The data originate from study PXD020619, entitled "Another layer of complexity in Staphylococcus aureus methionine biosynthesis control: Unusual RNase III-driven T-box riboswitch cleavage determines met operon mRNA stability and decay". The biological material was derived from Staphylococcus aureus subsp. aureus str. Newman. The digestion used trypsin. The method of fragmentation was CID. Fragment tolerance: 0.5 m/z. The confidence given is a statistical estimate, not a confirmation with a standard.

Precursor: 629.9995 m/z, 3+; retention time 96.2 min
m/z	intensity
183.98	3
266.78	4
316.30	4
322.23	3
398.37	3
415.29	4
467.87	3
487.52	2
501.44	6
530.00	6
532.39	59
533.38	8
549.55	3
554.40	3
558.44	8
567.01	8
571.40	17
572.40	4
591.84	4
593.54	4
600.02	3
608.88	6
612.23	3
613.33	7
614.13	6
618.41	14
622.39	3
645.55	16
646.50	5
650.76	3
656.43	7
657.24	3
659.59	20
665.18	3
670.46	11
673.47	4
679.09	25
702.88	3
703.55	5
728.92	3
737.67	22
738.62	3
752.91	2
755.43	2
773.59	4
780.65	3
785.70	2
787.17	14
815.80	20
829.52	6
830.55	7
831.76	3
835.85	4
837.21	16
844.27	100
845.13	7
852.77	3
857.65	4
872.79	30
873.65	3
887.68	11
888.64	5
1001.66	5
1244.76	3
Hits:
1) [Carbamidomethyl]-SGGGVRPGFEGGQLPLFR (confidence 75%)
Observed mass: 1886.977 Da
What each peak is: 844.27: y16^2, 532.39: y4, 872.79: y17^2, 679.09: b14^2, 737.67: y13^2, 815.80: y15^2, 659.59: y12^2, 571.40: b6, 645.55: y5, 787.17: y14^2, 887.68: y8, 533.38: y4 13C, 558.44: b12^2, 830.55: y7, 501.44: b10^2, 530.00: b11^2, 888.64: y8 13C, 646.50: y5 13C, 1001.66: b10, 773.59: y6, 316.30: b4, 415.29: b5, 266.78: y4^2, 857.65: b17^2, 572.40: b6 13C, 622.39: b13^2, 322.23: y2, 554.40: b6-17